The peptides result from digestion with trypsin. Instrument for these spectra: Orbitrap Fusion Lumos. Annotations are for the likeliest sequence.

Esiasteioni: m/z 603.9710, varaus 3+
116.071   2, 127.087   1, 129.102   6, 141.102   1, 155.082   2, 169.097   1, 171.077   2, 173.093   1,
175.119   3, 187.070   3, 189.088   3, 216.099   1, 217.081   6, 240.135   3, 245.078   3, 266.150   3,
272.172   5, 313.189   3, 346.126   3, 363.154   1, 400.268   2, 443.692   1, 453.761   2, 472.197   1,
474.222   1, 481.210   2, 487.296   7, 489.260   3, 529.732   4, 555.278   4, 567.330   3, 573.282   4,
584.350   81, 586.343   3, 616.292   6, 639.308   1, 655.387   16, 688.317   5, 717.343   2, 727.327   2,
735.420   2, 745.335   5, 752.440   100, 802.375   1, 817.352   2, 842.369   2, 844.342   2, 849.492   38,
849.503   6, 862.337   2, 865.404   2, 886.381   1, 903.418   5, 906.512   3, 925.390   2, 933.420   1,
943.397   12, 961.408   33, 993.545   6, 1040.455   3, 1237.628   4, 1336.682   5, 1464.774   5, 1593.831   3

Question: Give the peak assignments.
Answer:
127.087 int GP-CO
141.102 int PA-CO
155.082 int GP
169.097 int PA
175.119 y1+
189.088 a2+
217.081 b2+
245.078 int DE
266.150 int PPA
272.172 y2+
313.189 int PSK
346.126 b3+
400.268 y3+
443.692 b8-H2O++
453.761 y9++
472.197 b9-H2O++
474.222 b4+
481.210 b9++
487.296 y4+
529.732 b10++
555.278 b5-H2O+
567.330 y5-NH3+
573.282 b5+
584.350 y5+
655.387 y6+
688.317 b6+
735.420 y7-NH3+
752.440 y7+
817.352 b7+
849.492 y8+
886.381 b8-H2O+
906.512 y9+
933.420 a9+
943.397 b9-H2O+
961.408 b9+
993.545 y10+
1040.455 b10-H2O+
1237.628 y12+
1336.682 y13+
1464.774 y14+
1593.831 y15+

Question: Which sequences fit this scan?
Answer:
1) TDEKVDESGPPAPSKPR	0.99